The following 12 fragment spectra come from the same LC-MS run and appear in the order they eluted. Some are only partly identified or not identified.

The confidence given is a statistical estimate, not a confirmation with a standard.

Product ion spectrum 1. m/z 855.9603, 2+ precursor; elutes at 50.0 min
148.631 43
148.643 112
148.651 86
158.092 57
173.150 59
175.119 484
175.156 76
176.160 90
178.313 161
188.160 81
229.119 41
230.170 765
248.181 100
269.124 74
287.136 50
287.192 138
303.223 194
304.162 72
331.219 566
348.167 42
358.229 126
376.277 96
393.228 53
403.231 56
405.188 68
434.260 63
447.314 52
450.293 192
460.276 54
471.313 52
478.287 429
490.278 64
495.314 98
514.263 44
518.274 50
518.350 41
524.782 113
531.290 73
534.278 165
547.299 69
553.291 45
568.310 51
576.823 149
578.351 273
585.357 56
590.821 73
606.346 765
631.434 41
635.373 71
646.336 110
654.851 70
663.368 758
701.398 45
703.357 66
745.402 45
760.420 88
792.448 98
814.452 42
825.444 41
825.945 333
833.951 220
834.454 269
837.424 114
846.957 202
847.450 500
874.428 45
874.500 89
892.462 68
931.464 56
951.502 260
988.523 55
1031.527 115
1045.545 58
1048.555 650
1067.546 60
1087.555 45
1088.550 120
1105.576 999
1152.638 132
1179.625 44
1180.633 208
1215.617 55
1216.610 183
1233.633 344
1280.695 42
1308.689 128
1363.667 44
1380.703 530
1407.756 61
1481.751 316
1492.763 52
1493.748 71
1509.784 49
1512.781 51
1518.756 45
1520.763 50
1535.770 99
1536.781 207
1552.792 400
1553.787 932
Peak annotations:
y1	175.119
y2	304.162
y3	403.231
y4	531.290
y6	701.398
y8	951.502
y9	1048.555
y9++	524.782
y10	1105.576
y10++	553.291
y11	1233.633
y12	1380.703
b1	331.219
b2	478.287
b3	606.346
b4	663.368
b5	760.420
b8	1067.546
b8++	534.278
b9	1180.633
b9++	590.821
b10	1308.689
b10++	654.851
b11	1407.756
y1-NH3	158.092
y2-NH3	287.136
y4-NH3	514.263
y7-NH3	837.424
y9-NH3	1031.527
y10-NH3	1088.550
y11-H2O	1215.617
y11-NH3	1216.610
y12-NH3	1363.667
b2-H2O	460.276
b4-NH3	646.336
a1	303.223
a2	450.293
a3	578.351
a4	635.373
a9	1152.638
a10	1280.695
precursor-H2O++	846.957
precursor-NH3++	847.450
internal VE	229.119
internal PPH(ox)	348.167
internal GPPH(ox)	405.188
internal PPH(ox)GI	518.274
intact tag	230.170
Top candidate: (tmt)-TFQGPPH(ox)GIQVER
Estimated confidence: 0.65
Also possible: (tmt)-TFQGPP(ox)HGIQVER, probability 0.05; none of these, probability 0.30
The peaks do not settle the modification site.

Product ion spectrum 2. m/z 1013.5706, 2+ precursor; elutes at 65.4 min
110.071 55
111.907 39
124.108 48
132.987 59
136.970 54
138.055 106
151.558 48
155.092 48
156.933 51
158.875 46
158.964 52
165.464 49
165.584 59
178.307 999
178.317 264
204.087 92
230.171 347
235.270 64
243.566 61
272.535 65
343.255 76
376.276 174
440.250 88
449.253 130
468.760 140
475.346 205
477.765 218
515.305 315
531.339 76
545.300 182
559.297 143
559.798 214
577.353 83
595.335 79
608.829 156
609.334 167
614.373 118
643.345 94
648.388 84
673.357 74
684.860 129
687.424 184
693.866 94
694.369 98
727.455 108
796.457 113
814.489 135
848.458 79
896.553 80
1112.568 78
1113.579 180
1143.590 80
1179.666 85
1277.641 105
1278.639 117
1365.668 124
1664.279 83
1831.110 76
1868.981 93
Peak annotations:
y1	376.276
y2	475.346
y4	687.424
y7	1112.568
b1	343.255
b3	515.305
b4	614.373
b5	727.455
b6	814.489
H immonium	110.071
intact tag	230.171
y7 M+1	1113.579
Top candidate: (tmt)-LGDVISVHQC(cam)PDVK(tmt) at M+1
Estimated confidence: 0.99

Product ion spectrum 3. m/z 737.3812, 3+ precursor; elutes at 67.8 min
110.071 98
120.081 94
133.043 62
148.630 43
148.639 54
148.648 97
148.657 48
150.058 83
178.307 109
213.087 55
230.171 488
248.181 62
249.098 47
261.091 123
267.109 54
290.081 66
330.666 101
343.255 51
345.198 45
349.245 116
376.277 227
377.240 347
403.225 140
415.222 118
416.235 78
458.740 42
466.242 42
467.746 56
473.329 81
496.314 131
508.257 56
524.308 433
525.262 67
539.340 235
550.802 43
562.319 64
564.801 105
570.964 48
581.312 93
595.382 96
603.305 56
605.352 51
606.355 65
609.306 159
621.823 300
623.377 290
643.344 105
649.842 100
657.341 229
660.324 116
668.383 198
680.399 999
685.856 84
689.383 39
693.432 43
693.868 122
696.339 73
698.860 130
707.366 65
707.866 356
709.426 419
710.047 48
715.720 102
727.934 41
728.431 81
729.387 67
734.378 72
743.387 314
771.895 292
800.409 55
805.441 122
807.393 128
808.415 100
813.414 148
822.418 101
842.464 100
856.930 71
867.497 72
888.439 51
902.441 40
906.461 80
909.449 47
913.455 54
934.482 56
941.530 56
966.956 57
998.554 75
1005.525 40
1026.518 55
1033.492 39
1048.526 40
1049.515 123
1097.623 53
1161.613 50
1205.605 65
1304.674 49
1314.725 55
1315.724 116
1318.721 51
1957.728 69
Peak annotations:
y1	376.277
y2	539.340
y3	668.383
y4	805.441
y4++	403.225
y5	934.482
y5++	467.746
y6	1049.515
y6++	525.262
y8	1205.605
y8++	603.305
y9	1304.674
b1	345.198
b2	416.235
b4	660.324
b5	807.393
b6	906.461
b7	1005.525
b9	1161.613
y5-H2O++	458.740
b6-CH4SO	842.464
b7-CH4SO	941.530
b8-CH4SO	998.554
b9-CH4SO	1097.623
H immonium	110.071
F immonium	120.081
intact tag	230.171
Top candidate: (tmt)-DAPM(ox)FVVGVN(deam)EHEYK(tmt)
Estimated confidence: 0.95

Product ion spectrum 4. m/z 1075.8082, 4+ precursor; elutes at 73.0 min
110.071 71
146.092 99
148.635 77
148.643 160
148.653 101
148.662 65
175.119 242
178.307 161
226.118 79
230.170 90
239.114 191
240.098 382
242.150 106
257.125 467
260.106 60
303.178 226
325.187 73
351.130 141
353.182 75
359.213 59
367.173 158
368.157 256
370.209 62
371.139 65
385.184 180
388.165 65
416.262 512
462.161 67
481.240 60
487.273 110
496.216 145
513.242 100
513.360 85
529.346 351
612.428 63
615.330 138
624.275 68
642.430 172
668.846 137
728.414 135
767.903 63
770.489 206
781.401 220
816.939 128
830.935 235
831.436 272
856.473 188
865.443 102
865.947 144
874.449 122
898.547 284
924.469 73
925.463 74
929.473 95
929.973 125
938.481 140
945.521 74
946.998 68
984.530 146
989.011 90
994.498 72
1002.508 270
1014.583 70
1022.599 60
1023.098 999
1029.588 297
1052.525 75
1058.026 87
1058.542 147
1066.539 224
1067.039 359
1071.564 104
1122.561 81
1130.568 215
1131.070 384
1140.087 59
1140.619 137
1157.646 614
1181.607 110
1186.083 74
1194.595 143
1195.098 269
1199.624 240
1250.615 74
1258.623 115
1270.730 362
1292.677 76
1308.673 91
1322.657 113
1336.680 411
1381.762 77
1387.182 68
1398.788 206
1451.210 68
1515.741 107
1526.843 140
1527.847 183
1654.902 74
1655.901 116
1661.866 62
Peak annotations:
y1	175.119
y2	303.178
y3	416.262
y4	529.346
y5	642.430
y6	770.489
y7	898.547
y8	1029.588
y9	1157.646
y10	1270.730
y11	1398.788
y12	1526.843
y13	1654.902
b1	359.213
b2	487.273
b3	615.330
b4	728.414
b5	856.473
b6	984.530
b7	1071.564
b8	1199.624
b9	1336.680
b9++	668.846
b11++	781.401
b12++	830.935
b13++	874.449
b14++	938.481
b15++	1002.508
b16++	1066.539
b17++	1130.568
b18++	1194.595
b19++	1258.623
b20++	1322.657
y9-NH3	1140.619
y11-NH3	1381.762
b8-H2O	1181.607
b13-H2O++	865.443
b14-H2O++	929.473
b14-NH3++	929.973
b16-NH3++	1058.026
b18-NH3++	1186.083
internal PQ	226.118
internal QL	242.150
internal QQ	257.125
internal QM	260.106
internal PQV	325.187
internal QQL	370.209
internal QQQ	385.184
internal QMQ	388.165
internal QQQQ	513.242
H immonium	110.071
intact tag	230.170
b12++ M+1	831.436
b13-H2O++ M+1	865.947
b16++ M+1	1067.039
b17++ M+1	1131.070
b18++ M+1	1195.098
y12 M+1	1527.847
y13 M+1	1655.901
Top candidate: (tmt)-EQQLQQSQHPQVSQQQQQQQQQQIQMQQLLLQR at M+2
Estimated confidence: 0.80
Also possible: (tmt)-EQQLQQSQHPQVSQQQQQQQQ(deam)QQIQMQQLLLQR at M+1, probability 0.15
The 1 Da shift has two readings: isotope or deamidation.

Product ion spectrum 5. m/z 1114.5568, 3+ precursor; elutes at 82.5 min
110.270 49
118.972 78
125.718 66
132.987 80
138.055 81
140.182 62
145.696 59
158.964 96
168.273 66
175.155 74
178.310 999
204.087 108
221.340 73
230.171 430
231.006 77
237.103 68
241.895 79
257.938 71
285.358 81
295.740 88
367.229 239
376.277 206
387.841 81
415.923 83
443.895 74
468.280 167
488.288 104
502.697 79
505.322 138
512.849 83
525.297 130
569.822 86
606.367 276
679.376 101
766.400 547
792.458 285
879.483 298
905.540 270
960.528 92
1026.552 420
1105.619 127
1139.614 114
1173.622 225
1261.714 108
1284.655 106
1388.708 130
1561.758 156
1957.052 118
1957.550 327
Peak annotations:
y1	376.277
y2	505.322
y3	606.367
y4	766.400
y5	879.483
y6	1026.552
y7	1173.622
y9	1388.708
b1	367.229
b2	468.280
b3	525.297
b5	679.376
b6	792.458
b7	905.540
b9	1139.614
y2-NH3	488.288
y8-NH3	1284.655
intact tag	230.171
Top candidate: (tmt)-HTGPGILSM(ox)ANSGPNTNGSQFFIC(cam)TEK(tmt) at M+2
Estimated confidence: 0.60
Also possible: (tmt)-HTGPGILSM(ox)ANSGPNTN(deam)GSQFFIC(cam)TEK(tmt) at M+1, probability 0.25; (tmt)-HTGPGILSM(ox)ANSGPN(deam)TNGSQFFIC(cam)TEK(tmt) at M+1, probability 0.10; (tmt)-HTGPGILSM(ox)AN(deam)SGPNTNGSQFFIC(cam)TEK(tmt) at M+1, probability 0.05
The 1 Da shift has two readings: isotope or deamidation.

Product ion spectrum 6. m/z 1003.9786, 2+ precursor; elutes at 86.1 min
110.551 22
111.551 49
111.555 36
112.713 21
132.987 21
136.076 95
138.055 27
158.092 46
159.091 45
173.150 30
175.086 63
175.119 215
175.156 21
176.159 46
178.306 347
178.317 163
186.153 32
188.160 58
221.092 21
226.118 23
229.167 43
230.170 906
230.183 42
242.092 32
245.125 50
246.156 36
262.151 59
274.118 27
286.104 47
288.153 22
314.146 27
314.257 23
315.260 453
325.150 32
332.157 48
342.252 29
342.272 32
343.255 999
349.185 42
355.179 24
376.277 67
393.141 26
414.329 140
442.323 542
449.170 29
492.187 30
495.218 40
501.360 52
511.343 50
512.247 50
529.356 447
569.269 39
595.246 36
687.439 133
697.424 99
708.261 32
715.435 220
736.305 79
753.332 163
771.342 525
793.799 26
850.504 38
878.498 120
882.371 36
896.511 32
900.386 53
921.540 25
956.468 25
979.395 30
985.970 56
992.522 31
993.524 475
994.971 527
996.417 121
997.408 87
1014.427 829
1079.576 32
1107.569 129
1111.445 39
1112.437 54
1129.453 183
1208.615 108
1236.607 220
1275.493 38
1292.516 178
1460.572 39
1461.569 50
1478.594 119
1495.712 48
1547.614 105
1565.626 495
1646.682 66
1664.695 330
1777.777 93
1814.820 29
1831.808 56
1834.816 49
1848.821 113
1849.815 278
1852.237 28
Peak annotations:
y1	175.119
y2	262.151
y3	349.185
y4	512.247
y5	569.269
y6	771.342
y7	900.386
y8	1014.427
y9	1129.453
y10	1292.516
y11	1478.594
y12	1565.626
y13	1664.695
b1	343.255
b2	442.323
b3	529.356
b4	715.435
b5	878.498
b6	993.524
b7	1107.569
b8	1236.607
b10	1495.712
y1-NH3	158.092
y2-NH3	245.125
y3-NH3	332.157
y4-NH3	495.218
y6-H2O	753.332
y7-H2O	882.371
y8-H2O	996.417
y8-NH3	997.408
y9-H2O	1111.445
y9-NH3	1112.437
y10-NH3	1275.493
y11-NH3	1461.569
y12-H2O	1547.614
y13-H2O	1646.682
b3-H2O	511.343
b4-H2O	697.424
b13-H2O	1814.820
a1	315.260
a2	414.329
a3	501.360
a4	687.439
a5	850.504
a7	1079.576
a8	1208.615
precursor-H2O++	994.971
internal GY	221.092
internal SW	274.118
internal YDN	393.141
Y immonium	136.076
W immonium	159.091
intact tag	230.170
Top candidate: (tmt)-LVSWYDNEW(ox)GYSSR
Estimated confidence: 0.90

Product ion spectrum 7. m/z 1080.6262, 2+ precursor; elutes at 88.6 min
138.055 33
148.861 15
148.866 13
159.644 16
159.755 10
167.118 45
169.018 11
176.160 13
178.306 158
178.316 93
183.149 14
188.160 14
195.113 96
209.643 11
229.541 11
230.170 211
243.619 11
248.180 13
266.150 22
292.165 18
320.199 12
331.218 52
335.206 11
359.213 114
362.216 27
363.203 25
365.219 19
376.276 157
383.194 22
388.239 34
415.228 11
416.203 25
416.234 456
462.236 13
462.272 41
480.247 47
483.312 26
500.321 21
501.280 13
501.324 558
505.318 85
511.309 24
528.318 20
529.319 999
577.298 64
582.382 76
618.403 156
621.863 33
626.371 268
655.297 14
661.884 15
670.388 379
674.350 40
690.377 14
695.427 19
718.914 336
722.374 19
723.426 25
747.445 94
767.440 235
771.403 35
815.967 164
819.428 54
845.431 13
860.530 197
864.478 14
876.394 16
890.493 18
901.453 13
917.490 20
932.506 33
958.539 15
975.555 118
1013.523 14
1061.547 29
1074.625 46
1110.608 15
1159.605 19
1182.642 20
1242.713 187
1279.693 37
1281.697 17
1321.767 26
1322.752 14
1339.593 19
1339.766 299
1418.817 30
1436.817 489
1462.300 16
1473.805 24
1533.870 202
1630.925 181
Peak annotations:
y1	376.276
y2	505.318
y3	618.403
y4	747.445
y5	860.530
y6	975.555
y7	1074.625
y9	1242.713
y9++	621.863
y10	1339.766
y10++	670.388
y11	1436.817
y11++	718.914
y12	1533.870
y12++	767.440
y13	1630.925
y13++	815.967
b1	359.213
b2	416.234
b3	529.319
b4	626.371
b5	723.426
y10-H2O	1321.767
y10-NH3	1322.752
y11-H2O	1418.817
b3-H2O	511.309
b11-H2O	1281.697
a1	331.218
a2	388.239
a3	501.324
a5	695.427
internal PP-CO	167.118
internal PP	195.113
internal PPA	266.150
internal PPP	292.165
internal PPPA	363.203
internal GLPP	365.219
internal PAVD	383.194
internal PPPAV	462.272
internal PPAVD	480.247
internal PPPAVD	577.298
intact tag	230.170
Top candidate: (tmt)-EGLPPPPPAVDLELEK(tmt) at M+1
Estimated confidence: 0.99

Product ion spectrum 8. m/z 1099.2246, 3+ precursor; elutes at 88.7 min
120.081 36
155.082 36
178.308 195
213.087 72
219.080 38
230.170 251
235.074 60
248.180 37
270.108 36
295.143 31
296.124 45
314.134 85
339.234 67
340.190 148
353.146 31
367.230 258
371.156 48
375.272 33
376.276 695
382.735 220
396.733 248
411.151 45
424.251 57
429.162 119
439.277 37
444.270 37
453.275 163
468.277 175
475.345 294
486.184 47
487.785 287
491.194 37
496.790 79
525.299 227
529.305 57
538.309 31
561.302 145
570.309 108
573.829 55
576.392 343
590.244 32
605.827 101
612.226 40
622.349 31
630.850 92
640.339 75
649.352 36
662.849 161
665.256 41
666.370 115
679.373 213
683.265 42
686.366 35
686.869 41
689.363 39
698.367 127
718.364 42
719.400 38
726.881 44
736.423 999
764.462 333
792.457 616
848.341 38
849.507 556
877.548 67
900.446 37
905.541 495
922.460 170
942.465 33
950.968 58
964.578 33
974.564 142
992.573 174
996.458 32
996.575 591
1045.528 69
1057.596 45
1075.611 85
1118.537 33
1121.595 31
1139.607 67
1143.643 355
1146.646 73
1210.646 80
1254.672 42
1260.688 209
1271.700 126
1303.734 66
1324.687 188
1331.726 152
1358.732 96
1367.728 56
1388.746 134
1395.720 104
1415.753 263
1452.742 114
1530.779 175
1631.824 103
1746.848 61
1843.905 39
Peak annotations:
y1	376.276
y2	475.345
y3	576.392
y4	736.423
y5	849.507
y6	996.575
y7	1143.643
y8	1271.700
y9	1358.732
y10	1415.753
y11	1530.779
y12	1631.824
b1	367.230
b2	468.277
b3	525.299
b4	622.349
b5	679.373
b5++	340.190
b6	792.457
b6++	396.733
b7	905.541
b7++	453.275
b8	992.573
b8++	496.790
b9	1139.607
b9++	570.309
b10	1210.646
b10++	605.827
b11	1324.687
b11++	662.849
b12	1395.720
b12++	698.367
b13	1452.742
b13++	726.881
y4-NH3	719.400
y8-NH3	1254.672
b7-H2O++	444.270
b8-H2O	974.564
b8-H2O++	487.785
b9-CH4SO	1075.611
b9-H2O	1121.595
b9-H2O++	561.302
b10-CH4SO	1146.646
b11-CH4SO	1260.688
b12-CH4SO	1331.726
b12-H2O++	689.363
b13-CH4SO	1388.746
b13-NH3++	718.364
a1	339.234
a6	764.462
a7	877.548
a8	964.578
a12	1367.728
internal GP	155.082
internal M(ox)A	219.080
internal SM(ox)	235.074
internal FF	295.143
F immonium	120.081
intact tag	230.170
Top candidate: (tmt)-HTGPGILSM(ox)ANAGPNTN(deam)GSQFFIC(cam)TVK(tmt) at M+1
Estimated confidence: 0.90

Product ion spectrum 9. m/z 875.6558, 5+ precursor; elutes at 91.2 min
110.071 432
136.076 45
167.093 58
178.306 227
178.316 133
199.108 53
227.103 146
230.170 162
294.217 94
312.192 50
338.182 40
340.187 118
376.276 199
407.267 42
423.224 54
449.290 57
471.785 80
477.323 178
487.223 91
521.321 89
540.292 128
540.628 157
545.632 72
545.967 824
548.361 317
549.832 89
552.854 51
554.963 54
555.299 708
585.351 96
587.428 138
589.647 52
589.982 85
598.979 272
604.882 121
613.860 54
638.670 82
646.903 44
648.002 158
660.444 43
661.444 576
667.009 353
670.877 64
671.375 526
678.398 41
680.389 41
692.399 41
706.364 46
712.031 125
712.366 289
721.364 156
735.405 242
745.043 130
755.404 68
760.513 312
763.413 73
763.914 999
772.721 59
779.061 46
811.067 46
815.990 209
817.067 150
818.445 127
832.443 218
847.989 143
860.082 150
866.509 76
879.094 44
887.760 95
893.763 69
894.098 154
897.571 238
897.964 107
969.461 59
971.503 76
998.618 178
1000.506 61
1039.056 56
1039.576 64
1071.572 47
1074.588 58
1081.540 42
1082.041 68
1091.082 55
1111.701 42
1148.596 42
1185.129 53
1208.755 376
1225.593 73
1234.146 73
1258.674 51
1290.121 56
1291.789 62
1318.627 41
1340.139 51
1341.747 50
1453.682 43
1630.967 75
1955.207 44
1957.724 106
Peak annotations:
y1	376.276
y2	477.323
y3	548.361
y4	661.444
y5	760.513
y6	897.571
y6++	449.290
y7	998.618
y8	1111.701
y9	1208.755
y9++	604.882
y10++	678.398
y13++	847.989
b1	587.428
b1++	294.217
b3++	407.267
b4++	471.785
b5++	521.321
b6++	549.832
b7++	585.351
b8++	613.860
b9	1341.747
b9++	671.375
b10++	735.405
b11++	763.914
b12++	832.443
b12+++	555.299
b13++	897.964
b13+++	598.979
b14++	971.503
b14+++	648.002
b15+++	667.009
b16++	1081.540
b16+++	721.364
b17+++	745.043
b19+++	817.067
b20+++	860.082
b21++	1340.139
b21+++	893.763
y10-CH4SO	1291.789
y13-CH4SO	1630.967
y13-CH4SO++	815.990
b11-NH3++	755.404
internal TP	199.108
internal PE	227.103
internal PLT	312.192
internal THV	338.182
internal PEL	340.187
internal PELM(ox)	487.223
H immonium	110.071
Y immonium	136.076
intact tag	230.170
b21+++ M+1	894.098
b16++ M+1	1082.041
Top candidate: (tmt)-K(tmt)PEEVGAGDQGHMFGYATDETPELM(ox)PLTHVLATK(tmt) at M+1
Estimated confidence: 0.95

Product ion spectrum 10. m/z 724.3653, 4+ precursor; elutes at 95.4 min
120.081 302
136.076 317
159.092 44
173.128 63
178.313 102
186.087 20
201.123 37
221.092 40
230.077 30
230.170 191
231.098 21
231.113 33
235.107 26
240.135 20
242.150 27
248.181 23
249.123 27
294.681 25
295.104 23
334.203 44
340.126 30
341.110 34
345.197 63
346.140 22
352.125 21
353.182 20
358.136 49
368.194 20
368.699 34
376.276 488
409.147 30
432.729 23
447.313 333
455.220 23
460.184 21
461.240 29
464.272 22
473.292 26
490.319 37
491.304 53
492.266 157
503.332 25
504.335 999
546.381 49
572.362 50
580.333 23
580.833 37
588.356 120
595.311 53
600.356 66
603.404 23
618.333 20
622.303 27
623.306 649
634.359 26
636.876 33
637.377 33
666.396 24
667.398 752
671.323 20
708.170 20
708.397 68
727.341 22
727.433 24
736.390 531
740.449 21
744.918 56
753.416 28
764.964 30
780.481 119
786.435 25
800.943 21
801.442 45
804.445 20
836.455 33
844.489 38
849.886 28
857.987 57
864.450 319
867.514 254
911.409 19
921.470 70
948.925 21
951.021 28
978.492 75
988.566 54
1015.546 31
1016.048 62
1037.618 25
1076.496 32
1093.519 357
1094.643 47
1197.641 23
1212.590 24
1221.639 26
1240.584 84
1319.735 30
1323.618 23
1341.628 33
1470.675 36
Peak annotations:
y1	376.276
y2	447.313
y3	504.335
y4	667.398
y4++	334.203
y5	780.481
y6	867.514
y8	1037.618
y9	1094.643
b1	345.197
b2	492.266
b3	623.306
b4	736.390
b5	864.450
b6	921.470
b7	978.492
b8	1093.519
b9	1240.584
b10	1341.628
b11	1470.675
b8-NH3	1076.496
b10-H2O	1323.618
a2	464.272
a3	595.311
a4	708.397
a5	836.455
a9	1212.590
internal IS-CO	173.128
internal QG	186.087
internal IS	201.123
internal YG	221.092
internal GGD	230.077
internal TE	231.098
internal FT-H2O	231.113
internal IQ	242.150
internal FT	249.123
internal QGGD	358.136
F immonium	120.081
Y immonium	136.076
intact tag	230.170
Top candidate: (tmt)-DFMIQGGDFTEGN(deam)GTGGISIYGAK(tmt)
Estimated confidence: 0.70
Also possible: (tmt)-DFMIQGGDFTEGNGTGGISIYGAK(tmt) at M+1, probability 0.20
The 1 Da shift has two readings: isotope or deamidation.

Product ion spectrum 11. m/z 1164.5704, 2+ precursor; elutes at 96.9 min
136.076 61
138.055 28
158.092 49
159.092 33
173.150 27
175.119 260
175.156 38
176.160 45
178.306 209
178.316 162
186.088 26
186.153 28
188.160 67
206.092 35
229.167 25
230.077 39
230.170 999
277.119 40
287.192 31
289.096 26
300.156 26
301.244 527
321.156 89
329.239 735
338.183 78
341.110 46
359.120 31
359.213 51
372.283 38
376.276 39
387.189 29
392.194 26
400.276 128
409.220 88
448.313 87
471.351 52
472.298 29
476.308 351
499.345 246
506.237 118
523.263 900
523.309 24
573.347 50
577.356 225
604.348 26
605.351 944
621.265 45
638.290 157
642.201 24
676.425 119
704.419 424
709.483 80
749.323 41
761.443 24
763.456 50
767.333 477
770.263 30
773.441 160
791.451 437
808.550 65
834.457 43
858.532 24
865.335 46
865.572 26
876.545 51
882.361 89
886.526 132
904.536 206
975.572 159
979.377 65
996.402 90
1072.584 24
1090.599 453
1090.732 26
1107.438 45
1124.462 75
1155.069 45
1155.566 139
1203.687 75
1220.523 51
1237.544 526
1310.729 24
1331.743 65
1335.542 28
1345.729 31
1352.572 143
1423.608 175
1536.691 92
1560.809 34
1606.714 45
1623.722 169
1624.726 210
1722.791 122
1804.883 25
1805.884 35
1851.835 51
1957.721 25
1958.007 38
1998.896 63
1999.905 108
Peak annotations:
y1	175.119
y2	338.183
y3	409.220
y4	523.263
y5	638.290
y6	767.333
y7	882.361
y8	996.402
y9	1124.462
y10	1237.544
y11	1352.572
y12	1423.608
y13	1536.691
y14	1623.722
y15	1722.791
y16	1851.835
y17	1998.896
b1	329.239
b2	476.308
b3	605.351
b4	704.419
b5	791.451
b6	904.536
b7	975.572
b8	1090.599
b9	1203.687
b10	1331.743
b12	1560.809
b14	1804.883
y1-NH3	158.092
y2-NH3	321.156
y3-NH3	392.194
y4-NH3	506.237
y5-NH3	621.265
y6-H2O	749.323
y7-NH3	865.335
y8-NH3	979.377
y9-NH3	1107.438
y10-NH3	1220.523
y11-NH3	1335.542
y14-NH3	1606.714
b5-H2O	773.441
b6-H2O	886.526
b8-H2O	1072.584
a1	301.244
a2	448.313
a3	577.356
a4	676.425
a5	763.456
a6	876.545
precursor-H2O++	1155.069
precursor-NH3++	1155.566
internal NA	186.088
internal ND	230.077
internal FE	277.119
internal LAD	300.156
internal NDE-H2O	341.110
internal NDE	359.120
internal SLAD	387.189
Y immonium	136.076
intact tag	230.170
y14 M+1	1624.726
b14 M+1	1805.884
y17 M+1	1999.905
Top candidate: (tmt)-VFEVSLADLQNDEDNAYR at M+1
Estimated confidence: 0.99

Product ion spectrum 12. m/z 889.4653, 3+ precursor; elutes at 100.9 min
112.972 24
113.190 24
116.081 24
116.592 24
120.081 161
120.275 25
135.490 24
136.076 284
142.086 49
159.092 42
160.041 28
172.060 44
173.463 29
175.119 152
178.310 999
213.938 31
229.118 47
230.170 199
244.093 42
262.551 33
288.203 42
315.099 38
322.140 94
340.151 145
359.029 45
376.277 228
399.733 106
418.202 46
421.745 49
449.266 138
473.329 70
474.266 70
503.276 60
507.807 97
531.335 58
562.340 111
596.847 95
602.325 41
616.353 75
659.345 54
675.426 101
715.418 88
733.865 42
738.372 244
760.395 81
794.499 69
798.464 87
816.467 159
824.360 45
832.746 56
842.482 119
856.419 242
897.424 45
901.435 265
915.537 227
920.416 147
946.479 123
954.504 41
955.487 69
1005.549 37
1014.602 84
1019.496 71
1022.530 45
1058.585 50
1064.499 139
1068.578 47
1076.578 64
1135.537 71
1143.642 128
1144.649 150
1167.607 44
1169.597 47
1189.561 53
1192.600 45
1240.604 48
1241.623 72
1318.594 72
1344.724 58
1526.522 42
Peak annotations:
y1	175.119
y2	288.203
y4	474.266
y8	920.416
y9	1019.496
b4	616.353
b5	715.418
b6	816.467
b7	915.537
b8	1014.602
b9	1143.642
y8-CH4SO	856.419
y9-CH4SO	955.487
b6-H2O	798.464
F immonium	120.081
intact tag	230.170
b9 M+1	1144.649
Top candidate: (tmt)-LGSEVTVVEFAGDIVPSM(ox)DGEIR at M+1
Estimated confidence: 0.85
Also possible: none of these, probability 0.15

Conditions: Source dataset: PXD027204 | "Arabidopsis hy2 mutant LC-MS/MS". The origin of the sample is Arabidopsis thaliana. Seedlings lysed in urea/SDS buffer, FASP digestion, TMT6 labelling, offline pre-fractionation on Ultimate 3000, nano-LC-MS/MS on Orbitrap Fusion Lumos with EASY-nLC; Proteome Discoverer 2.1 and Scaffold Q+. Sample conditions: strain: Col-4; material: seedlings; genotype: wild type; medium: half-strength Murashige and Skoog, 1% sucrose, agar; fraction: 5. The digestion used trypsin. The instrument was Orbitrap Fusion Lumos, and the fragmentation method was HCD.